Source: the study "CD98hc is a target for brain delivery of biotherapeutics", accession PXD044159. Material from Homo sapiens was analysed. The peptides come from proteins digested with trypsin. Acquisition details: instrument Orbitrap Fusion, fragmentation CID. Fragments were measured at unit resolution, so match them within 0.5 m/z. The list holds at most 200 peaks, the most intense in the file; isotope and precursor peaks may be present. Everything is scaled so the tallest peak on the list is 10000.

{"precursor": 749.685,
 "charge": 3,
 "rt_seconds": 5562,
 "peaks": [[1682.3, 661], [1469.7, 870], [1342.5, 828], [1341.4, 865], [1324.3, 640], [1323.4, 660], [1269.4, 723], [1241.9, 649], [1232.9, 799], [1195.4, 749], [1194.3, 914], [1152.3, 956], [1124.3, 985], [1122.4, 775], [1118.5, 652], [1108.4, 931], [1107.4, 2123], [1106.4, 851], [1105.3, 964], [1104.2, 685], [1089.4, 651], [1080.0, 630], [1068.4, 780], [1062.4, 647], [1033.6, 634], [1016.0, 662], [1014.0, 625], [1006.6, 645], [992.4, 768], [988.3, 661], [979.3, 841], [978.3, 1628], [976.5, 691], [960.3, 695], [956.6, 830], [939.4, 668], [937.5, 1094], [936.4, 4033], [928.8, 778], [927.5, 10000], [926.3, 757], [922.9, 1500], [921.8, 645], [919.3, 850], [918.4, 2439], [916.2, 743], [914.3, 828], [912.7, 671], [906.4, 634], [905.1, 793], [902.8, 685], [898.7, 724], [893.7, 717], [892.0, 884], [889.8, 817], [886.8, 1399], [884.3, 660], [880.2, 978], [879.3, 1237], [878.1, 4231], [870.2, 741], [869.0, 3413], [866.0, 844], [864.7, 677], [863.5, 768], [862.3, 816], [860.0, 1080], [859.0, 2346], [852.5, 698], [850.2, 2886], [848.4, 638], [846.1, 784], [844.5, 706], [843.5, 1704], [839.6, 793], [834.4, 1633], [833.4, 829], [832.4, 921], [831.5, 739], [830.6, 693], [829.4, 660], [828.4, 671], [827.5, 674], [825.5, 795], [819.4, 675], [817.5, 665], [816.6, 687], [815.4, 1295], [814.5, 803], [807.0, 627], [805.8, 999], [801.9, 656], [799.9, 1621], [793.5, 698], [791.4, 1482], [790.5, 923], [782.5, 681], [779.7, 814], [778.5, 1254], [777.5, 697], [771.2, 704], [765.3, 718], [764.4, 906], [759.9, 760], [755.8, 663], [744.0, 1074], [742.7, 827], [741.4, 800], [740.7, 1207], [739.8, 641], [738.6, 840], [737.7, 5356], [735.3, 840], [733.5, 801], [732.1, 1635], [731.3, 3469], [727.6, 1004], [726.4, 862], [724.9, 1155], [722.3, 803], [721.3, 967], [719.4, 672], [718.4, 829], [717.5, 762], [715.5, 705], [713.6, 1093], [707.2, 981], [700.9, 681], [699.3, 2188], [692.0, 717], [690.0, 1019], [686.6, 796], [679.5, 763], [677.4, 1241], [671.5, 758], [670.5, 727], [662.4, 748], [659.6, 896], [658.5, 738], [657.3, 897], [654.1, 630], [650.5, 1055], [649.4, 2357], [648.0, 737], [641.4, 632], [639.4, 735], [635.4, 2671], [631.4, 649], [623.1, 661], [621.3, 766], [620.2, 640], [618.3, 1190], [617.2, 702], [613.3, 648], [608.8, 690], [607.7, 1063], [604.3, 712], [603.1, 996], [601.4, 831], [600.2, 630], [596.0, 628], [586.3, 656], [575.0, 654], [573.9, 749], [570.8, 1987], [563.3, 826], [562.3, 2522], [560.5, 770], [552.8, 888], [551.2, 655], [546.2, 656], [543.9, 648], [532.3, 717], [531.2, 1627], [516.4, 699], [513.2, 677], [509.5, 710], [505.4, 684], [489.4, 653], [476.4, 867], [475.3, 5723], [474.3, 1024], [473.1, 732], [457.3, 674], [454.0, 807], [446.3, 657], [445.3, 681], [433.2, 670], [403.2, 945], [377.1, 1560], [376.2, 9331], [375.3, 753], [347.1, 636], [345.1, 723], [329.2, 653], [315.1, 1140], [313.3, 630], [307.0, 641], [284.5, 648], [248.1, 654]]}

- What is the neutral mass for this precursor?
  2246.033 Da, calculated as (m/z − 1.00728) × 3.

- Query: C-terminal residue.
  Lysine, symbol K.

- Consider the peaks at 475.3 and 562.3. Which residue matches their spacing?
  The gap amounts to 87.0; the matching residue is serine (S) at residue mass 87.0.

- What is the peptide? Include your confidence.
  SEWQSMTQESFQESSVK(tmt) (99%)

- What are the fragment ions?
  376.2  y1
475.3  y2
562.3  y3
649.4  y4
778.5  y5
906.4  y6
570.8  y8++
635.4  y9++
699.3  y10++
815.4  y12++
859.0  y13++
922.9  y14++
403.2  b3
531.2  b4
618.3  b5
978.3  b8
1107.4  b9
1341.4  b11
1469.7  b12
735.3  b12++
799.9  b13++
843.5  b14++
886.8  b15++
936.4  b16++
457.3  y2-H2O
631.4  y4-H2O
513.2  b4-H2O
600.2  b5-H2O
731.3  b6-H2O
726.4  b12-H2O++
834.4  b14-H2O++
878.1  b15-H2O++
927.5  b16-H2O++
377.1  y1 iso1
476.4  y2 iso1
532.3  b4 iso1
563.3  y3 iso1
650.5  y4 iso1
732.1  b6-H2O iso1
979.3  b8 iso1
1108.4  b9 iso1
1342.5  b11 iso1